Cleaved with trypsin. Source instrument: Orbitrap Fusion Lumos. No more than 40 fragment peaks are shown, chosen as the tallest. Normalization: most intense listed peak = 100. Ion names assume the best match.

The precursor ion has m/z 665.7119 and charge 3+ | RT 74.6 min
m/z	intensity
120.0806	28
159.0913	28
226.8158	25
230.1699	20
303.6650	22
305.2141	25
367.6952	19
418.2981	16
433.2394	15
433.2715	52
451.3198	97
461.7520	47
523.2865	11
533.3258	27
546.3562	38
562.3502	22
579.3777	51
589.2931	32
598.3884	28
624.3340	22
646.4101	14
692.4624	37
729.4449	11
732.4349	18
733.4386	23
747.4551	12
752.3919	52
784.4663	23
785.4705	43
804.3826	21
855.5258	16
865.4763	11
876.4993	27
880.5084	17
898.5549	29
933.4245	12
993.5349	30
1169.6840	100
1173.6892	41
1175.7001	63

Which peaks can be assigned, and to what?
451.32: y1 +K[TMTpro], 579.38: y2 +Q, 692.46: y3 +L, 855.53: y4 +Y, 523.29: b2 +[TMTpro]-M[Oxidation]A, 624.33: b3 +T, 752.39: b4 +Q, 865.48: b5 +I, 993.53: b7 +GA, 562.35: y2-NH3, 120.08: immonium F, 305.21: whole tag

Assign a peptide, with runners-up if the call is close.
[TMTpro]-M[Oxidation]ATQIGAFYLQK[TMTpro]
Conf.: almost certain
Lower-ranked matches: none in contention
Likely interfering peptide: [TMTpro]-IDLTEWETNPESTR, 3+, precursor 665.67. Ions: 533.33: b2, 589.29: y5, 646.41: b3, 747.46: b4, 804.38: y7, 876.50: b5, 933.42: y8